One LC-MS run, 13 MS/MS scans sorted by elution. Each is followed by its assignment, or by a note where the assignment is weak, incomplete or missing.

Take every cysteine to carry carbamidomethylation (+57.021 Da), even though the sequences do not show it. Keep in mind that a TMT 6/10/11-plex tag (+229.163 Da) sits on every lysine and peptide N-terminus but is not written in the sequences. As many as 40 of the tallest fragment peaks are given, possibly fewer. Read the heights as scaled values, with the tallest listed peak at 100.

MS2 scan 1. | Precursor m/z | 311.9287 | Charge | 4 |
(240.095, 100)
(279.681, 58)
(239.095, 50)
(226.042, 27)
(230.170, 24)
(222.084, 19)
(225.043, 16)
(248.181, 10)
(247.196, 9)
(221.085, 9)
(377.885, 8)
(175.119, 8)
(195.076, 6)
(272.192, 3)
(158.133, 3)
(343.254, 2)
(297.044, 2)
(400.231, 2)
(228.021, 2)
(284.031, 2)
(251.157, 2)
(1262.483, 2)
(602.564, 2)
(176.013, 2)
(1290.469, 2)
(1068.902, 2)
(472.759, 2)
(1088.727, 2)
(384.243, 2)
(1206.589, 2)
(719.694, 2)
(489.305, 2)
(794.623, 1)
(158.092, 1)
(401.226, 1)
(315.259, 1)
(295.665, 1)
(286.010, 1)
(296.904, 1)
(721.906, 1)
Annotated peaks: -
Likeliest peptide: no reliable match
Neutral mass: 1243.686 Da

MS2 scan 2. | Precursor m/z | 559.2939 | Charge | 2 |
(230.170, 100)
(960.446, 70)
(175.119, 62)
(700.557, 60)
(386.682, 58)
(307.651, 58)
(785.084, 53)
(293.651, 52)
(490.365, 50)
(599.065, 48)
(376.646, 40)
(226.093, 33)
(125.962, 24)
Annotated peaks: -
Likeliest peptide: no reliable match
Neutral mass: 1116.573 Da

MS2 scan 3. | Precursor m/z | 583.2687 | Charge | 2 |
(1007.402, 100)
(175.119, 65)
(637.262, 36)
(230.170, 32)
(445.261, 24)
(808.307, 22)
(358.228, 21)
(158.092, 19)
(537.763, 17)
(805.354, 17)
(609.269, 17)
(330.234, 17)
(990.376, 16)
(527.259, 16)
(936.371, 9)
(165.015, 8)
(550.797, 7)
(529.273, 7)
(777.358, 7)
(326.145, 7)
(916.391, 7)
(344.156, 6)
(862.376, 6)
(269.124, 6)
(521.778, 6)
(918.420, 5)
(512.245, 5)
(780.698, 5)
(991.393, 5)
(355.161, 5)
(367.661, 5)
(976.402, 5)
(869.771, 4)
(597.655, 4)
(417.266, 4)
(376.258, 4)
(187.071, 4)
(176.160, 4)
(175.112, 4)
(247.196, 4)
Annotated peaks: -
Likeliest peptide: unassigned
Neutral mass: 1164.523 Da

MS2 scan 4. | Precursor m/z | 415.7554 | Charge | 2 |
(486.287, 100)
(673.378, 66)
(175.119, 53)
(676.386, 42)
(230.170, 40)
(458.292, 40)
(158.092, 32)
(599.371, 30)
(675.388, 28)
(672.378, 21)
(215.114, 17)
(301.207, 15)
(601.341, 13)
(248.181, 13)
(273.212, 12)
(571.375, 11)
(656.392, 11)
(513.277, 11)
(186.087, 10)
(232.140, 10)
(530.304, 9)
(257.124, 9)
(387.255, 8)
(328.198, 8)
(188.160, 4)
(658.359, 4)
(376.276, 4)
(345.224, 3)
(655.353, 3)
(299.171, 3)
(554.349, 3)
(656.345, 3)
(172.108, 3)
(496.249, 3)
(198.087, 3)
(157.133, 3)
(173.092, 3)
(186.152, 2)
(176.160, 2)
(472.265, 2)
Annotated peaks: 486.29 b4, 175.12 y1, 230.17 intact tag, 458.29 a4, 158.09 y1-NH3, 599.37 b5, 215.11 y2-NH3, 301.21 b1, 273.21 a1, 571.38 a5, 656.39 b6, 513.28 y6-NH3, 186.09 AGG internal, 232.14 y2, 530.30 y6, 328.20 y3-NH3, 345.22 y3, 299.17 AGGI internal
Likeliest peptide: AAGGIGR
Confidence: 50%
Neutral mass: 829.496 Da

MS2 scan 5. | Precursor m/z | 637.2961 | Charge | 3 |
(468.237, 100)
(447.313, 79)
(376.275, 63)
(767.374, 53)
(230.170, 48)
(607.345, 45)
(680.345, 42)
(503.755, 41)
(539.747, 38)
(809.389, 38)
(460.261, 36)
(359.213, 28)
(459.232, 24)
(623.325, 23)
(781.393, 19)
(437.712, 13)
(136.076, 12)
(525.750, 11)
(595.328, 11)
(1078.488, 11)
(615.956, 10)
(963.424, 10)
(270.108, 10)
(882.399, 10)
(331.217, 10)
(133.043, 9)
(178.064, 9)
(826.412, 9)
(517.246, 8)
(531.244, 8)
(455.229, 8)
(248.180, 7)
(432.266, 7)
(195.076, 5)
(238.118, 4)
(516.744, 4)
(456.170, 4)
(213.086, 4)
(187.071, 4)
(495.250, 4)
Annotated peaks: -
Likeliest peptide: unidentified
Neutral mass: 1908.866 Da

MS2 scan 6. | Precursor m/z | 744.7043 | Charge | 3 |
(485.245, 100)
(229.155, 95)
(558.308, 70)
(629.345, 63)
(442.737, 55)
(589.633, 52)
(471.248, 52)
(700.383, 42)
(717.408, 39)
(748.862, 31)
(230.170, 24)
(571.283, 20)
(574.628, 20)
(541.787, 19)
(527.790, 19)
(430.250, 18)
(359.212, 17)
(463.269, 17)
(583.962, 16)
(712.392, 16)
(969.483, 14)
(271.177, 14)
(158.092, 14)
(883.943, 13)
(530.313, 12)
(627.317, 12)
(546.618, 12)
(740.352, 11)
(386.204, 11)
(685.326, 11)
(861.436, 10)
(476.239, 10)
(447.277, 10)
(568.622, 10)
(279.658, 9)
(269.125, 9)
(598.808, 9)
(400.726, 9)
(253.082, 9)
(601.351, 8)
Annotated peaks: -
Likeliest peptide: no peptide assigned
Neutral mass: 2231.091 Da

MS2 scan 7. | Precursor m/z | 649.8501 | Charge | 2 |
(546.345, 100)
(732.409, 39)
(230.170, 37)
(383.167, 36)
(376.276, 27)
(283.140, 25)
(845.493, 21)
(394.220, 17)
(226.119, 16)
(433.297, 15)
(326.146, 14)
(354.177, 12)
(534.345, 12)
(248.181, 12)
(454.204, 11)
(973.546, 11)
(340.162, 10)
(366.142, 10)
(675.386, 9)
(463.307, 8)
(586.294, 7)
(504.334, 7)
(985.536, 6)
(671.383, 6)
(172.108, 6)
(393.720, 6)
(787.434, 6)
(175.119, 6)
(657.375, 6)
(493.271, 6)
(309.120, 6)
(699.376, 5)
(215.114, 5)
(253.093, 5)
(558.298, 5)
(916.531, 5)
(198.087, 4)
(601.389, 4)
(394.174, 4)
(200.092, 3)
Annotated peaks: -
Likeliest peptide: no peptide assigned
Neutral mass: 1297.686 Da

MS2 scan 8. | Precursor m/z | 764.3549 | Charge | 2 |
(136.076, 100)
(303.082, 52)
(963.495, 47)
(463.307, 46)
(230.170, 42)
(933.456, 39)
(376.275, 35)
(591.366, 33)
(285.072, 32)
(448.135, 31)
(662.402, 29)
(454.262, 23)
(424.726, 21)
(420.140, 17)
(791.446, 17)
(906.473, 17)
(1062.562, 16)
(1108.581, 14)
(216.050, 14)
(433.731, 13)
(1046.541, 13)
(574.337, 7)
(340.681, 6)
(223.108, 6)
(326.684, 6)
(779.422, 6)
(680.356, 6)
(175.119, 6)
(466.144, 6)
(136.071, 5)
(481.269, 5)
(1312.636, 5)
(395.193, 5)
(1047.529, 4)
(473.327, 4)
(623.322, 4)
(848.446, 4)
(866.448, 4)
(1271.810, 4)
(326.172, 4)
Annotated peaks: -
Likeliest peptide: no reliable match
Neutral mass: 1526.695 Da

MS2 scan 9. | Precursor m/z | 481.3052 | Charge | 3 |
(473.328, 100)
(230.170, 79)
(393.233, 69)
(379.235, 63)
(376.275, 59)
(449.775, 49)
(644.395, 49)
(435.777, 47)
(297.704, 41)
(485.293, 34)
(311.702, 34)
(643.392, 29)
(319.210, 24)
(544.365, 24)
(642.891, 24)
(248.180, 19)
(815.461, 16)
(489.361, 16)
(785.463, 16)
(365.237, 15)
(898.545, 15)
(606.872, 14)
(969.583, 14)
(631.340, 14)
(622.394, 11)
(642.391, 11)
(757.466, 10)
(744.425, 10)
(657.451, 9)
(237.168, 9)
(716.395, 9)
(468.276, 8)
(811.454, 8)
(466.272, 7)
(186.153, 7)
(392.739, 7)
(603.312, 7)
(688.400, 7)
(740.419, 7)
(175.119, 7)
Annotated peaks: -
Likeliest peptide: no peptide assigned
Neutral mass: 1440.894 Da

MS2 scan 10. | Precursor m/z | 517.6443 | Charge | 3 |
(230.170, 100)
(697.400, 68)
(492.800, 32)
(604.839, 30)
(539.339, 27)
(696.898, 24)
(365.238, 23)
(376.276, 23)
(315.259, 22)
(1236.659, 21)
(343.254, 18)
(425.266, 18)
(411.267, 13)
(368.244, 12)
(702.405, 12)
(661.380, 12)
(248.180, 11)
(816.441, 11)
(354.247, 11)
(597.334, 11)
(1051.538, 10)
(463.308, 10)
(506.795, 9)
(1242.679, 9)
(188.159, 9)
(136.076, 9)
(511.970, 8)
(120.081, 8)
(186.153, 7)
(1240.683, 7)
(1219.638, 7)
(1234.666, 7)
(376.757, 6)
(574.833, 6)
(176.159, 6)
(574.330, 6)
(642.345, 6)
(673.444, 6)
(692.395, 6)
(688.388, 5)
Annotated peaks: -
Likeliest peptide: unknown
Neutral mass: 1549.911 Da

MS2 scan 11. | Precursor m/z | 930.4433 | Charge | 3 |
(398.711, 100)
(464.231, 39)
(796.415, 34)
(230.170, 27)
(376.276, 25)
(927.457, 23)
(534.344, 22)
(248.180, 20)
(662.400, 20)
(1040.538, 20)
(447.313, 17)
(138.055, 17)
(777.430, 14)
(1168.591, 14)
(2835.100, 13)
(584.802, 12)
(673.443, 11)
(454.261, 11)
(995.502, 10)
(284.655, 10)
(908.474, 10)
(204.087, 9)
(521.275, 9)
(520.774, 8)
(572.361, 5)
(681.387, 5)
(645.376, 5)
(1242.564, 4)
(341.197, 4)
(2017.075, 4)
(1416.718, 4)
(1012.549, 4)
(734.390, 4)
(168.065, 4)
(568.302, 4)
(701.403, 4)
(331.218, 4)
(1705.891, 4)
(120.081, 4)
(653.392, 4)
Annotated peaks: -
Likeliest peptide: none found
Neutral mass: 2788.308 Da

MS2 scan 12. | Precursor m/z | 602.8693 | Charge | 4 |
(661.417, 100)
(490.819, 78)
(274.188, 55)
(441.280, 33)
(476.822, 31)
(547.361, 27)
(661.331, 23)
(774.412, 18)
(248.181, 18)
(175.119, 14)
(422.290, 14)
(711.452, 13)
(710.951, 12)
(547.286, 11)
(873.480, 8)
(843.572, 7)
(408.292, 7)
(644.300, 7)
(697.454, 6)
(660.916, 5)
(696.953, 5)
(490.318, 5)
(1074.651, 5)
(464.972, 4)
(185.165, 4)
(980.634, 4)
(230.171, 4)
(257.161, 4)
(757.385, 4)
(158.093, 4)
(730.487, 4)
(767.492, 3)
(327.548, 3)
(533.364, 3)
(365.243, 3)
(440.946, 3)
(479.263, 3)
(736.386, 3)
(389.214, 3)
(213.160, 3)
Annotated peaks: -
Likeliest peptide: none found
Neutral mass: 2407.448 Da

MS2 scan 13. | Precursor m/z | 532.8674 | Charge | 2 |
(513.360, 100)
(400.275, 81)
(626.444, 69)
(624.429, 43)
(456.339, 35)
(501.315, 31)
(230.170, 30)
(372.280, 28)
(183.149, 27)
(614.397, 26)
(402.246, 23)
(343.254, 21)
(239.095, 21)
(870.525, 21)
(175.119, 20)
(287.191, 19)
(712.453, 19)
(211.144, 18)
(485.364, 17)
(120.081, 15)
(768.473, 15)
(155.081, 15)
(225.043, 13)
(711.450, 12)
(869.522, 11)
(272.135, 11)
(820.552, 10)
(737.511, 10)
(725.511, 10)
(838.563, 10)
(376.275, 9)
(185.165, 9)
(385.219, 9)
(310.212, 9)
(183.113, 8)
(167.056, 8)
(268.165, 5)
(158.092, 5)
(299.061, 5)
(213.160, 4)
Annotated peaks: -
Likeliest peptide: no confident match
Neutral mass: 1063.720 Da

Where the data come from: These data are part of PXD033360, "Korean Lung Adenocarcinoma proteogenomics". Material from Homo sapiens was analysed. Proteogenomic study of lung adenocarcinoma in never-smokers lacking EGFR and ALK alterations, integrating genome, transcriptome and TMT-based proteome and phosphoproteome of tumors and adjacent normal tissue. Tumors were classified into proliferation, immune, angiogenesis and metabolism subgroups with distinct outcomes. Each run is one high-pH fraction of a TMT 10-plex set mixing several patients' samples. Recorded for this sample: material: lung tissue; clinical group: never-smoker lung adenocarcinoma without EGFR or ALK alteration; extract: tryptic peptides, high-pH reversed-phase fraction, global proteome; fraction: 12. The digesting enzyme was trypsin. The fragmentation method was HCD, and the measurements were made on Q Exactive.